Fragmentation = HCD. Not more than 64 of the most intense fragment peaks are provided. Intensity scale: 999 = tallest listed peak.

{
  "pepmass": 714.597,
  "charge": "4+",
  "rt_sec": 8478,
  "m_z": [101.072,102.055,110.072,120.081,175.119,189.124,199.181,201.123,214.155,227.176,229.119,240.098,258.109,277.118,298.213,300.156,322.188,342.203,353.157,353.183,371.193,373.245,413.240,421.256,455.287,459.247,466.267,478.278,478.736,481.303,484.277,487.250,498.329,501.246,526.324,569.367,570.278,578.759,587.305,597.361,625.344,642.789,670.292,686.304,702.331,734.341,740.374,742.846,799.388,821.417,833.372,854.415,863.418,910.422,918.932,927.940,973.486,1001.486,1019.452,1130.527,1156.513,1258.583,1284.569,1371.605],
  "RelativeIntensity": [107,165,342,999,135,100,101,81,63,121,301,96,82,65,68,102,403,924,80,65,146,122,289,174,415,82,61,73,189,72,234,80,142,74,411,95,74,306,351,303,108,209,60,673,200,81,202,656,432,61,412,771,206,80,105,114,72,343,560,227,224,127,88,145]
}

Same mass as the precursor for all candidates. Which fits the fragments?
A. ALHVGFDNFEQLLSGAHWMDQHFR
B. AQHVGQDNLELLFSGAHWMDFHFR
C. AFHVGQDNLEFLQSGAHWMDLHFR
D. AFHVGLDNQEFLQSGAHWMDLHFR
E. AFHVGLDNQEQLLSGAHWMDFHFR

Choice A (ALHVGFDNFEQLLSGAHWMDQHFR). Matched b and y ions per candidate: 26 for A, 3 for B, 6 for C, 10 for D and 7 for E.

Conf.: confident, 99%
Interpreted peaks: 175.119 y1; 459.247 y3; 587.305 y4; 702.331 y5; 833.372 y6; 1019.452 y7; 1156.513 y8; 578.759 y8^2; 1284.569 y10; 642.789 y10^2; 1371.605 y11; 686.304 y11^2; 742.846 y12^2; 799.388 y13^2; 863.418 y14^2; 927.940 y15^2; 322.188 b3; 421.256 b4; 478.278 b5; 625.344 b6; 740.374 b7; 854.415 b8; 1001.486 b9; 501.246 b9^2; 1130.527 b10; 1258.583 b11; 570.278 y4-NH3; 918.932 y15-H2O^2; 973.486 a9; 199.181 internal LL-CO; 201.123 internal LS; 227.176 internal LL; 240.098 internal EQ-H2O; 258.109 internal EQ; 277.118 internal FE; 353.157 internal SGAH; 353.183 internal EQL-H2O; 371.193 internal EQL; 484.277 internal EQLL; 101.072 immonium Q; 102.055 immonium E; 110.072 immonium H; 120.081 immonium F